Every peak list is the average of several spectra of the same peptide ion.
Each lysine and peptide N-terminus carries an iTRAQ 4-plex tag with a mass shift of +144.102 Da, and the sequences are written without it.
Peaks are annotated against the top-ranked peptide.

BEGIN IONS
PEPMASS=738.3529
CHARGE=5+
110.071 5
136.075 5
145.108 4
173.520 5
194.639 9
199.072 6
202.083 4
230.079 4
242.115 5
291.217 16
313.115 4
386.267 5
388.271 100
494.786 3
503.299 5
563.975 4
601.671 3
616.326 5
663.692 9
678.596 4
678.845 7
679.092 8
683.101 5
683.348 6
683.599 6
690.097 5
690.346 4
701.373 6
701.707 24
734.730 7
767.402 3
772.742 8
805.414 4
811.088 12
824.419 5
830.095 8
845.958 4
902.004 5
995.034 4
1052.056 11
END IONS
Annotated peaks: y1 291.22; y2 388.27; y2(2+) 194.64; y3 503.30; b6(2+) 494.79; b8(2+) 616.33; b11(3+) 563.98; b12(2+) 902.00; b12(3+) 601.67; b14(2+) 995.03; b14(3+) 663.69; b15(2+) 1052.06; b15(3+) 701.71; b16(3+) 734.73; b17(3+) 772.74; b18(3+) 811.09; b19(3+) 830.10; int ND-CO 202.08; int ND 230.08; cleaved tag 145.11
What it could be: {"LAEKEENEGEKLGENVNDGASENS[+79.9663]EDPK": 0.75, "LAEKEENEGEKLGENVNDGAS[+79.9663]ENSEDPK": 0.20}

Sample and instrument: Source organism: Plasmodium falciparum. Tandem mass spectra were obtained by HCD.